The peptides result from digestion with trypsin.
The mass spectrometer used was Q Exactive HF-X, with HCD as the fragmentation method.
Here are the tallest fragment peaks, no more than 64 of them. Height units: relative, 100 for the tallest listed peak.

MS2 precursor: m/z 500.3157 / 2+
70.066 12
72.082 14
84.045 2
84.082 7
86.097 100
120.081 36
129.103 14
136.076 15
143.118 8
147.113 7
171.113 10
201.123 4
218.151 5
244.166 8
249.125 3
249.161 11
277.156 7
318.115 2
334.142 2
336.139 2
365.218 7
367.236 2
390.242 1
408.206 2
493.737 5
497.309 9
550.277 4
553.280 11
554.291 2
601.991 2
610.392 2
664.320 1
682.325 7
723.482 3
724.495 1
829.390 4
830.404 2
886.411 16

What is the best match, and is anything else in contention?
LYIIPGVPK (0.99)

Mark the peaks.
m/z 147.113: y1+
m/z 244.166: y2+
m/z 497.309: y5+
m/z 249.161: y5++
m/z 610.392: y6+
m/z 723.482: y7+
m/z 277.156: b2+
m/z 390.242: b3+
m/z 129.103: y1-H2O+
m/z 367.236: int IPGV
m/z 70.066: immonium P
m/z 72.082: immonium V
m/z 84.082: immonium K-NH3
m/z 86.097: immonium L/I
m/z 136.076: immonium Y
Probably co-isolated: IGFEGMFAK (2+), giving b2+ 171.113, y2+ 218.151, y3+ 365.218, y5+ 553.280, y6+ 682.325, y7+ 829.390, y8+ 886.411